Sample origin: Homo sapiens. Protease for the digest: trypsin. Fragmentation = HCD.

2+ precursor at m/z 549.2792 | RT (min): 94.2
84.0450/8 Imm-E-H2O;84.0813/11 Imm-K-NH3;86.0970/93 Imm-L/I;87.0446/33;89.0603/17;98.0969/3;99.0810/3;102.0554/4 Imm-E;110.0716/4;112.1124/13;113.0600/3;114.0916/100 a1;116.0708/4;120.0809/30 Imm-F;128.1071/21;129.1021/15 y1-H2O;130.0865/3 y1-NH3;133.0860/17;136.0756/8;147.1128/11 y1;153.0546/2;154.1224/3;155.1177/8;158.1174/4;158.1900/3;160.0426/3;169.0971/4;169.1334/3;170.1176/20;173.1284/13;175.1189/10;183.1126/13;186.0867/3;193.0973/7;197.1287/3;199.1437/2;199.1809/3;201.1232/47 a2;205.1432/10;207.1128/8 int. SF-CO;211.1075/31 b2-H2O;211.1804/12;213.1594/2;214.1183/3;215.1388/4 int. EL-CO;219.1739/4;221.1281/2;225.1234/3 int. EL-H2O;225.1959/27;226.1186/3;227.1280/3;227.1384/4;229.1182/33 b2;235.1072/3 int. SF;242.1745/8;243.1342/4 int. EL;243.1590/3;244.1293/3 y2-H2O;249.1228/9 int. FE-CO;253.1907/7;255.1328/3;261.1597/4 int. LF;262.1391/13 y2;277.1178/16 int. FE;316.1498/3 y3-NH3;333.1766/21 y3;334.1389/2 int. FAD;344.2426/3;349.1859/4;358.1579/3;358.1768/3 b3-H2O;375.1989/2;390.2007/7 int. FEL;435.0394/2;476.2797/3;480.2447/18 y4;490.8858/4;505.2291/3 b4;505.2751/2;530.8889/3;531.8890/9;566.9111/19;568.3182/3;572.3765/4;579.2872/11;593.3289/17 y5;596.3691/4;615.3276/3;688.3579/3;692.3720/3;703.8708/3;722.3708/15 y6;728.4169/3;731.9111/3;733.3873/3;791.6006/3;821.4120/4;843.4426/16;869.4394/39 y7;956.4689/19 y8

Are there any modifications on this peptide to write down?
Yes. Modification(s): acetylation on the N-terminus.

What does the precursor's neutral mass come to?
M = (m/z − 1.00728) × 2 = 1096.544 Da.

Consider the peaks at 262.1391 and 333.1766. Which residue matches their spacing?
The spacing of 71.0375 matches alanine (A), whose residue mass is 71.0371.

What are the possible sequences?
{"(+42.01)-VSFELFADK": 0.99}

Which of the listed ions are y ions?
y1, y2, y3, y4, y5, y6, y7 and y8.

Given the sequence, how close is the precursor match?
m/z calculated: 549.2793. Resulting error: -0.2 ppm.

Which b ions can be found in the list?
b2 and b4.

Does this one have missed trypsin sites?
Zero.